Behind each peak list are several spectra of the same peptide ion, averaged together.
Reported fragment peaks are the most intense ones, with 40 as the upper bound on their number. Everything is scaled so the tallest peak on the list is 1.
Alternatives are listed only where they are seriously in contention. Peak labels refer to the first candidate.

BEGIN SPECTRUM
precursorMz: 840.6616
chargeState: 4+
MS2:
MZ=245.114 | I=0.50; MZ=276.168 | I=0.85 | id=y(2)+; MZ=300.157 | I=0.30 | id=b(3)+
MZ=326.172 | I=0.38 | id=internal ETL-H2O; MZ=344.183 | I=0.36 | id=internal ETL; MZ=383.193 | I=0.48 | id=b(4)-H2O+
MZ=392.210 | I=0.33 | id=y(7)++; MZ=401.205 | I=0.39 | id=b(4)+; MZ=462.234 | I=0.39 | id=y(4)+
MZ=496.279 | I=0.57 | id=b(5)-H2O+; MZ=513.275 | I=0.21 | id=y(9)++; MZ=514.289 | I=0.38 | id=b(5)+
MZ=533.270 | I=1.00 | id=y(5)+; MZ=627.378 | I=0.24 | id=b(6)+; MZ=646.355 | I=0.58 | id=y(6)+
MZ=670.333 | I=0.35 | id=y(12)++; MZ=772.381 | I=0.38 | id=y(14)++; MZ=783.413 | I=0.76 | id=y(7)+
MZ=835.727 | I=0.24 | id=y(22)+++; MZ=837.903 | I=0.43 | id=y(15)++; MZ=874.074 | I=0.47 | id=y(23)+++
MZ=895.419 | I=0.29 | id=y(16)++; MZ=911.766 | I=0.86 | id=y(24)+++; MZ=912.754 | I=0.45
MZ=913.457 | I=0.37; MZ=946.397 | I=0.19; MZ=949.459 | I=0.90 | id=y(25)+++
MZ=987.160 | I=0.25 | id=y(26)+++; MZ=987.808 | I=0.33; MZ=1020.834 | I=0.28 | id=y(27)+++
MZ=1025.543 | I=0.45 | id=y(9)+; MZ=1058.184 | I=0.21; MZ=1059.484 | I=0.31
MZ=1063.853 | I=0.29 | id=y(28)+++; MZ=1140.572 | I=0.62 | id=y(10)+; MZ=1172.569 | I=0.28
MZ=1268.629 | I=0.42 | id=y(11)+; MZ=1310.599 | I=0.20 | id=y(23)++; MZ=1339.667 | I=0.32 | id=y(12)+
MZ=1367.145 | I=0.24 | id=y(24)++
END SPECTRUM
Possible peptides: {"AVETLILDEADRMLDMGFAQDIEHIAGETR": "high"}
Mods: none
Molecular formula: C143H231N39O50S2
Cleavages seen: 19 of 29
Protein: ATP-dependent RNA helicase SrmB (srmB, P21507)
Residues the ladder does not order: A1-V2, E9-L14, G17-F18, I22-E23, G27-E28, T29-R30

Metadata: Taxon: Escherichia coli. Fragmentation | HCD.